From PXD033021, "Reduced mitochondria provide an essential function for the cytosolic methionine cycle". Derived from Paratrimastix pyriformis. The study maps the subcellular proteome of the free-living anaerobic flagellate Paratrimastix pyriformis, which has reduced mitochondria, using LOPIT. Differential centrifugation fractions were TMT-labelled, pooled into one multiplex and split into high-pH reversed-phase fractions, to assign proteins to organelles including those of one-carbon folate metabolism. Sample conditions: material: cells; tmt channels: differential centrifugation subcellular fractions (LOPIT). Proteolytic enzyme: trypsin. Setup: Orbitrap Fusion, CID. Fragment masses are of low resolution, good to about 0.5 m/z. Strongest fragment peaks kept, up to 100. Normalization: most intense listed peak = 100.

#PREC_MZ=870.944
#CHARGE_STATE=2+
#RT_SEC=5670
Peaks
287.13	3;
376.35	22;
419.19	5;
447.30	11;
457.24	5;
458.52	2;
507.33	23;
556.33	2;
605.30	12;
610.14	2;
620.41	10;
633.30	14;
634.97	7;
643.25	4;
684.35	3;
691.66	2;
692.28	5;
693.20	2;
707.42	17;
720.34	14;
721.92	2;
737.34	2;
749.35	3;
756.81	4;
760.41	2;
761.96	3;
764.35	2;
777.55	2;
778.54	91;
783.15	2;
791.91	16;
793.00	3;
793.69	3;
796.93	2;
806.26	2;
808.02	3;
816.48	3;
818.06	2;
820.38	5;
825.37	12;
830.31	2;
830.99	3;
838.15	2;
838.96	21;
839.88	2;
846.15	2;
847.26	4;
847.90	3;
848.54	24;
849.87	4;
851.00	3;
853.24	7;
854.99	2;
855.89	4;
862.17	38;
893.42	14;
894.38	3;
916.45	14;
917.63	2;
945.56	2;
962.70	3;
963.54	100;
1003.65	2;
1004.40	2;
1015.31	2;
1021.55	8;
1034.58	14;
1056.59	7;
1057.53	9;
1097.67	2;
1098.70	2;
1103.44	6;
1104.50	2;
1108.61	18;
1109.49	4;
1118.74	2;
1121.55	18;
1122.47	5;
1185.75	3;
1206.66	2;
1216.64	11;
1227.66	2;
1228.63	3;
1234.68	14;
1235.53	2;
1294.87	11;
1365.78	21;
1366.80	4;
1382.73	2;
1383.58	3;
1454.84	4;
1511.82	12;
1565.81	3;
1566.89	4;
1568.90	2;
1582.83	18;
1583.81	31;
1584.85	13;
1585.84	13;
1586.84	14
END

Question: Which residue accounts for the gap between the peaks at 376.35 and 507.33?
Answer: For a gap of 130.98, the match is methionine (M), with residue mass 131.04.

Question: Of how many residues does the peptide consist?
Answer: 11 residues.

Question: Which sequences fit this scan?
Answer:
1) (tmt)-GC(cam)WSQDASIMK(tmt)	0.99

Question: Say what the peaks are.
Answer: {"b1": 287.13, "y1": 376.35, "a2": 419.19, "b2": 447.30, "y2": 507.33, "a3": 605.30, "y3": 620.41, "b3": 633.30, "a4": 692.28, "y4": 707.42, "b4": 720.34, "y5-H2O": 760.41, "y5": 778.54, "b5-H2O": 830.31, "b5": 848.54, "precursor-H2O^2": 862.17, "y6": 893.42, "y6 13C": 894.38, "b6": 963.54, "y7-H2O": 1003.65, "y7": 1021.55, "b7": 1034.58, "b8-H2O": 1103.44, "y8": 1108.61, "y8 13C": 1109.49, "b8": 1121.55, "b8 13C": 1122.47, "a9": 1206.66, "b9-H2O": 1216.64, "b9": 1234.68, "b9 13C": 1235.53, "y9": 1294.87, "b10": 1365.78, "b10 13C": 1366.80, "y10": 1454.84}

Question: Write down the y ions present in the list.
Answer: y1, y2, y3, y4, y5, y6, y7, y8, y9 and y10.

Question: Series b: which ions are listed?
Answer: b1, b2, b3, b4, b5, b6, b7, b8, b9 and b10.

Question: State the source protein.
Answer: Beta-hexosaminidase (PAPYR_6630, A0ABQ8UEY4), residues 313 to 323.

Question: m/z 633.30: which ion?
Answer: The peak at m/z 633.30 is b3: the first 3 residues (GCW), charge 1+.